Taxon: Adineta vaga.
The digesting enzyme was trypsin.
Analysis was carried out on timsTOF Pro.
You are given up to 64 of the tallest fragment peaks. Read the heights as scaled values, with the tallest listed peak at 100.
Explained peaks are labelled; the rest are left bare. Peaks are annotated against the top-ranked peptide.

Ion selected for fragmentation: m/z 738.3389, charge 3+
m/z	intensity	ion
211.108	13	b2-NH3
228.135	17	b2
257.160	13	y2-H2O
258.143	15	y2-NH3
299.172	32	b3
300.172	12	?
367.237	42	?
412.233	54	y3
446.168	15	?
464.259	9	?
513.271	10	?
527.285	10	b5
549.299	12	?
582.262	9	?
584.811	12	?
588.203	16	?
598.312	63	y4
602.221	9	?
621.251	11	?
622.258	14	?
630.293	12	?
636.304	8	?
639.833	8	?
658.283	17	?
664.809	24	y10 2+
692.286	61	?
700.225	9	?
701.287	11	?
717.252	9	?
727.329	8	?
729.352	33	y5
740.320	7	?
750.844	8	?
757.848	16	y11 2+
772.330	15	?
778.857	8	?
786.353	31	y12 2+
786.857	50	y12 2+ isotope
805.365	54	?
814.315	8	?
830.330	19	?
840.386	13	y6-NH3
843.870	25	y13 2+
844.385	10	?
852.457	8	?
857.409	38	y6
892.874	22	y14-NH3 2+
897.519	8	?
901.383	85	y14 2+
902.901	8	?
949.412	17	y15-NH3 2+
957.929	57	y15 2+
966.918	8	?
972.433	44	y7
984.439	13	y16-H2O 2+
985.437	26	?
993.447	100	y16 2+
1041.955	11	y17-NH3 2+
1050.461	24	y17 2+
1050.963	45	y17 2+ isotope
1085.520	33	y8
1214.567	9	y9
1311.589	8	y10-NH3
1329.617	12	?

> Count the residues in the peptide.
18 amino acid residues.

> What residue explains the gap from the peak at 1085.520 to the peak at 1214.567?
The match is glutamate (E): gap 129.047, residue mass 129.043.

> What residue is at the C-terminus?
K (lysine).

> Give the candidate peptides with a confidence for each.
LNALDDGWNELDQMWHQK
ID confidence: firm
Competing matches: none close

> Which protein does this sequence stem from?
Spectrin beta chain (EDS130_LOCUS7633, A0A813WL55, Adineta ricciae), residues 1178 to 1195; it is shared, with other genes numbering 21.

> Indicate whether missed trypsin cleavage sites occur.
Count: 0.

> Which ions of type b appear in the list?
b2, b3 and b5.

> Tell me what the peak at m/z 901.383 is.
The ion observed at m/z 901.383 is y14 2+. It represents the last 14 residues (DDGWNELDQMWHQK), charge 2+.